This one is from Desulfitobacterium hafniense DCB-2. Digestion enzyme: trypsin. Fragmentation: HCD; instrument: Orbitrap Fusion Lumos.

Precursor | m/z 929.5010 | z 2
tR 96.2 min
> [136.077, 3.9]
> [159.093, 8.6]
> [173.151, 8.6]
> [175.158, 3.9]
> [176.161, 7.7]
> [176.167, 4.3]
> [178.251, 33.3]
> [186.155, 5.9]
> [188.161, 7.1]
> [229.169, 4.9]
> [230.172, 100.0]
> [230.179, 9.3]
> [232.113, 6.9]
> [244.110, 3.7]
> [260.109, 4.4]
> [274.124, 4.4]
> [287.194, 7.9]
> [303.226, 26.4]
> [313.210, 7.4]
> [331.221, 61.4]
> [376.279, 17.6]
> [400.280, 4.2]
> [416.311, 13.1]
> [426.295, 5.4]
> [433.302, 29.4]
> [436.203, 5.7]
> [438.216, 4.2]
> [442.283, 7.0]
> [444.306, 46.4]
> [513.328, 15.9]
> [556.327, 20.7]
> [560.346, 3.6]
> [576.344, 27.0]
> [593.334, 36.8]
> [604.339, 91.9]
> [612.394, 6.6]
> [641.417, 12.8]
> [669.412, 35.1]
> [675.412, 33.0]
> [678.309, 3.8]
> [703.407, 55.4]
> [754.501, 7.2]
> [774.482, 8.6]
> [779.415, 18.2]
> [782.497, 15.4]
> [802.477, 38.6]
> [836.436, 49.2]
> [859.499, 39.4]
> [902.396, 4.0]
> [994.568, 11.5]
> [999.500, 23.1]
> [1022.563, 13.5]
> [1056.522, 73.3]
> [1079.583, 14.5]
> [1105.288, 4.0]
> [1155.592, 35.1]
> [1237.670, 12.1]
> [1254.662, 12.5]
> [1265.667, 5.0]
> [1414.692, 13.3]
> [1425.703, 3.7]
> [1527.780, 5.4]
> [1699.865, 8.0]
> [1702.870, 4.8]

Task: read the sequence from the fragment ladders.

A precursor at m/z 929.5010 with charge 2+ means a neutral mass of 1856.987 Da.

The y-ion series, read from the C-terminus, with a start of 19.018 (water plus a proton):
y1 376.279: +357.261 = K(+229.16)
y2 433.302: +57.023 = G
y3 593.334: +160.032 = C(+57.02)
y4 779.415: +186.081 = W
y5 836.436: +57.021 = G
y6 999.500: +163.064 = Y
y7 1056.522: +57.022 = G
y8 1155.592: +99.070 = V
y9 1254.662: +99.070 = V
y10 1414.692: +160.030 = C(+57.02)
y11 1527.780: +113.088 = L/I
Last y -> MH+ (whole peptide): 330.21 = T with the terminal +229.16

b ladder, read from the N-terminal end, beginning with a proton (1.007):
b1 331.221: +330.214 = T with the terminal +229.16
b2 444.306: +113.085 = L/I
b3 604.339: +160.033 = C(+57.02)
b4 703.407: +99.068 = V
b5 802.477: +99.070 = V
b6 859.499: +57.022 = G
b7 1022.563: +163.064 = Y
b8 1079.583: +57.020 = G
b9 1265.667: +186.084 = W
b10 1425.703: +160.036 = C(+57.02)
Step from the final b ion to the whole peptide (MH+ - H2O): 414.28 = a gap (could be G + K(+229.16), in either order)

The peptide (tmt)-TIC(cam)VVGYGWC(cam)GK(tmt) is the match, with a theoretical mass of 1856.968 Da. The mass differences alone cannot distinguish L from I.

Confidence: 0.99
Ions assigned:
intact tag 230.172
b3 604.339
y7 1056.522
b1 331.221
b4 703.407
y5 836.436
b2 444.306
b6 859.499
b5 802.477
y3 593.334
y8 1155.592
a4 675.412
y2 433.302
a3 576.344
a1 303.226
y6 999.500
y4 779.415
y1 376.279
b8 1079.583
b7 1022.563
y10 1414.692
a2 416.311
y9 1254.662
a9 1237.670
a7 994.568
imm. W 159.093
a5 774.482
C(cam)V-CO internal 232.113
b2-H2O 426.295
y11 1527.780
b9 1265.667
C(cam)V internal 260.109
IC(cam) internal 274.124
imm. Y 136.077
b10 1425.703
GW internal 244.110